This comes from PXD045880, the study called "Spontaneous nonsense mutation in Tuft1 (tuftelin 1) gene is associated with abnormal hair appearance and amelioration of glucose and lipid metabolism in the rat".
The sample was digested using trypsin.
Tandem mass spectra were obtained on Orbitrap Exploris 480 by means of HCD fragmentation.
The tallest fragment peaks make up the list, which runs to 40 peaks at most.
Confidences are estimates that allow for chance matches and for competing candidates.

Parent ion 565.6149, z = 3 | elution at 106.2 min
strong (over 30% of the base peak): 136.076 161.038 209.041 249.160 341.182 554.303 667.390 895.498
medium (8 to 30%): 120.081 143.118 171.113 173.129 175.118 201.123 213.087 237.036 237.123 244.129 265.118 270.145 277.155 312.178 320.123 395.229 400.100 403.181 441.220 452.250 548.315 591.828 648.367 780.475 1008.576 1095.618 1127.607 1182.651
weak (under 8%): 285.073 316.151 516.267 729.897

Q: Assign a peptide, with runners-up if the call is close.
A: SC(mmts)YLSSLDLLLEHR [99%]

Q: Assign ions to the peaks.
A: immonium Y (136.08), LS-CO internal (173.13), y1 (175.12), LS internal (201.12), a2 (209.04), b2 (237.04), YL-CO internal (249.16), YL internal (277.16), y2 (312.18), SLD internal (316.15), b3 (400.10), SSLD internal (403.18), y3 (441.22), y9²⁺ (548.32), y4 (554.30), y10²⁺ (591.83), y11²⁺ (648.37), y5 (667.39), y12²⁺ (729.90), y6 (780.48), y7 (895.50), y8 (1008.58), y9 (1095.62), y10 (1182.65)

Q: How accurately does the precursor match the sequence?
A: Theoretical m/z = 565.6129, thus error = +3.6 ppm.

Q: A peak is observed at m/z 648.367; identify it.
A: At m/z 648.367 the ion is y11²⁺, which denotes the last 11 residues (LSSLDLLLEHR), charge 2+.

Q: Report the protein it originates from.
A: ADP-ribose glycohydrolase MACROD1 (Macrod1, Q8K4G6), residues 178 to 191; number of other genes with the same peptide: 1.